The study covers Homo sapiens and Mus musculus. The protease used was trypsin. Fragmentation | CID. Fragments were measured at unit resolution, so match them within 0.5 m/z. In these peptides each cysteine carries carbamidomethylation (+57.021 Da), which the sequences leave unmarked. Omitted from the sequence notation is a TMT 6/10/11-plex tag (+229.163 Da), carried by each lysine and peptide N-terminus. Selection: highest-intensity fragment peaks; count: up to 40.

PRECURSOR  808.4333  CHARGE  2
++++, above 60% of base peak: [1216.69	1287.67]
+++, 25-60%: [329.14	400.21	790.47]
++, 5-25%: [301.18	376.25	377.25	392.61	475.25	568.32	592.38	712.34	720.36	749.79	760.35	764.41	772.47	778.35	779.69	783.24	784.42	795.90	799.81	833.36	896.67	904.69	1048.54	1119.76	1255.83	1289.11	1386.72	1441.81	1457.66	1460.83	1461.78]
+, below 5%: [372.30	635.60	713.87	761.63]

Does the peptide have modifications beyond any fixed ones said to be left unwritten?
None to report.

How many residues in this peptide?
Its length is 15 residues.

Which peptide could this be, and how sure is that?
1. VAPAGSAISNASGER [very strong, 99%]

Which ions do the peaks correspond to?
301.18 [a1] | 329.14 [b1] | 372.30 [a2] | 400.21 [b2] | 568.32 [b4] | 635.60 [y14-H2O²⁺] | 712.34 [b6] | 720.36 [y7] | 799.81 [precursor-H2O²⁺] | 833.36 [y8] | 896.67 [b8] | 904.69 [y9] | 1048.54 [y11] | 1119.76 [y12] | 1216.69 [y13] | 1255.83 [b12] | 1287.67 [y14] | 1441.81 [b14]